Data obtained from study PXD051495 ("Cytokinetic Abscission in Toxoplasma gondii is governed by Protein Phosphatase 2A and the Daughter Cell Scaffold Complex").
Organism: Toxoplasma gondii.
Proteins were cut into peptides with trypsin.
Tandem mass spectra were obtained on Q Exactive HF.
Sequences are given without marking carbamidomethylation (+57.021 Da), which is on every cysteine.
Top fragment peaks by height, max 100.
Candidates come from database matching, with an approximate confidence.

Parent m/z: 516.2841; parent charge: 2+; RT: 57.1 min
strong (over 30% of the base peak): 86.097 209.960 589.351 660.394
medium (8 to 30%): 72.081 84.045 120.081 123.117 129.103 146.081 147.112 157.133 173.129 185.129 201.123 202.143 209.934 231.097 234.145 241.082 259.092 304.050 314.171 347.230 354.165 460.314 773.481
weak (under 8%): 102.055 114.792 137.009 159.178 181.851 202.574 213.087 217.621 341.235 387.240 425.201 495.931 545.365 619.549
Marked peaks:
- y_1 +K, 147.112
- y_2 +S, 234.145
- y_3 +L, 347.230
- y_4 +L, 460.314
- y_5 +E, 589.351
- y_6 +A, 660.394
- y_7 +L, 773.481
- y_7^2, 387.240
- b_2 +EE, 259.092
- y_1-H2O, 129.103
- b_2-H2O, 241.082
- b_3-H2O, 354.165
- b_4-H2O, 425.201
- a_1, 102.055
- a_2, 231.097
- internal-LA-CO, 157.133
- internal-LS-CO, 173.129
- internal-LA, 185.129
- internal-LS, 201.123
- internal-ELA, 314.171
- Imm-E-H2O, 84.045
- Imm-L/I, 86.097
Top candidate: EELAELLSK
Probability correct: 99%
Could also be: -
Backbone bonds with an ion: 7 of 8; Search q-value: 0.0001; Protein match: Phospholipase, patatin family protein (TGME49_232600, S8EZQ6); Taxon: Toxoplasma gondii; Measured neutral mass: 1030.554 Da; Residues whose order the peaks leave open: none